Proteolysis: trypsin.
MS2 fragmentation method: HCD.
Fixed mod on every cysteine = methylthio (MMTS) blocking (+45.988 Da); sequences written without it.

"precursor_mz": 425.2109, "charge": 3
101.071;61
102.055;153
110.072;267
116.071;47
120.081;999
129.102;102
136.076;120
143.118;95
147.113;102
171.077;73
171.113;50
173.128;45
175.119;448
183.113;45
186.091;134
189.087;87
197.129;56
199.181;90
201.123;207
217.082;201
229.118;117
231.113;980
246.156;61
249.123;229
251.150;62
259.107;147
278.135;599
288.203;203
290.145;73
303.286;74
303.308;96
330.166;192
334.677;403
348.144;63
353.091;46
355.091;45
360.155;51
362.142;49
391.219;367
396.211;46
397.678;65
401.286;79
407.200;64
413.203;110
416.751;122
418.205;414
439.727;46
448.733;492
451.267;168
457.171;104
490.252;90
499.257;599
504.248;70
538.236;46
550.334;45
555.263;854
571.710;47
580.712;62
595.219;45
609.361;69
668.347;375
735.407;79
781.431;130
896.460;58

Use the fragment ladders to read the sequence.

The 3+ precursor ion, m/z 425.2109, has neutral mass 1272.611 Da.

y series, C-terminal end first, starting from the mass of water plus a proton (19.018):
y1 175.119: +156.101 = R
y2 290.145: +115.026 = D
y3 418.205: +128.060 = Q
y4 555.263: +137.058 = H
y5 668.347: +113.084 = L/I
y6 781.431: +113.084 = L/I
y7 896.460: +115.029 = D
From the end of the y ladder to the whole peptide (MH+): 377.16 = a gap of unknown composition

Putting the steps together: (377.16 Da)DLLHQDR. This is not a full sequence. Leu and Ile weigh the same, so both are written L.

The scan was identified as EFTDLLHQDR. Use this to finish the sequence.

377.16 = EFT (calculated 377.159)
Total: 1272.610 Da calculated, 1272.611 Da from the precursor.

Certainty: 0.99
Matched peaks: imm Q (101.071), a1 (102.055), imm H (110.072), imm F (120.081), y1 (175.119), TD-CO internal (189.087), DL-CO internal (201.123), TD internal (217.082), DL internal (229.118), a2 (249.123), LH internal (251.150), b2-H2O (259.107), y4^2 (278.135), y2 (290.145), TDL internal (330.166), y5^2 (334.677), b3-H2O (360.155), y6^2 (391.219), y3 (418.205), y7-H2O^2 (439.727), y7^2 (448.733), y8-H2O^2 (490.252), y8^2 (499.257), y4-NH3 (538.236), y4 (555.263), y5 (668.347), y6 (781.431), y7 (896.460)